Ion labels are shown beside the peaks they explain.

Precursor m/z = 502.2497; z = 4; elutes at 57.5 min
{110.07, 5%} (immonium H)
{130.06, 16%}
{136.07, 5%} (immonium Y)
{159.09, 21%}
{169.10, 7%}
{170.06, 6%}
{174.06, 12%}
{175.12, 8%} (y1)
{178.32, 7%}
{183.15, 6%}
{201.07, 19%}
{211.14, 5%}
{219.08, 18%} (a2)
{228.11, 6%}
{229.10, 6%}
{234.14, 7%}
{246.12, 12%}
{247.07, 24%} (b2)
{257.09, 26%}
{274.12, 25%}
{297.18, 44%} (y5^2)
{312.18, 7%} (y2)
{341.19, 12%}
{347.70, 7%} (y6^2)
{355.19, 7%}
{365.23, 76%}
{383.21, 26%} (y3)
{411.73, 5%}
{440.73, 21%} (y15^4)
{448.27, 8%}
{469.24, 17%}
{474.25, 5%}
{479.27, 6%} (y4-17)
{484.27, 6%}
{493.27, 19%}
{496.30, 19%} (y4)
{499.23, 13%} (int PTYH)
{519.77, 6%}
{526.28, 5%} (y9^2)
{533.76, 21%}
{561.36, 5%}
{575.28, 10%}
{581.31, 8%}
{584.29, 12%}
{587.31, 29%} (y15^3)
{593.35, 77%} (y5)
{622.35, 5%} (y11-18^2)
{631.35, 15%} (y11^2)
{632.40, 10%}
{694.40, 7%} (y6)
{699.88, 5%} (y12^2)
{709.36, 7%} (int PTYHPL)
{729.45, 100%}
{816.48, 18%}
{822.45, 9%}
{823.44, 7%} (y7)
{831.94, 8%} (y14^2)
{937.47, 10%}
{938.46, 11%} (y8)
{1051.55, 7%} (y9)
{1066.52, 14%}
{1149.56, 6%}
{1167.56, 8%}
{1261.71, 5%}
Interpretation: MDPTYHPLIDETPLAHR
Confidence in the match: high
PTMs: none
Backbone bonds with an ion: 13 of 16
From protein: Proteophosphoglycan 5 (FGENESH: predicted gene_5.494, A0A0K3CDU3)
Observed mass: 2004.970 Da
Residues whose order the peaks leave open: M1-D2, T4-Y5, P7-L8

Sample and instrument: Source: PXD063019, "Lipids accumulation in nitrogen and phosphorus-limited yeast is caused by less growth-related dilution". Organisms in this study: Yarrowia lipolytica and Rhodotorula toruloides. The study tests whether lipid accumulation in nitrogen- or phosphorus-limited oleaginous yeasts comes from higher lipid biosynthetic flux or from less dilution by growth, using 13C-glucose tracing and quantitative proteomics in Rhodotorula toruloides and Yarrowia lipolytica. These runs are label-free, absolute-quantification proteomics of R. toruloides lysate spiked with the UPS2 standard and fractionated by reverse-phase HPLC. Recorded for this sample: strain: IFO0880; material: cells; method: label-free data-dependent acquisition, Orbitrap Fusion Lumos. The proteins were cleaved with trypsin. Peptides were fragmented with HCD.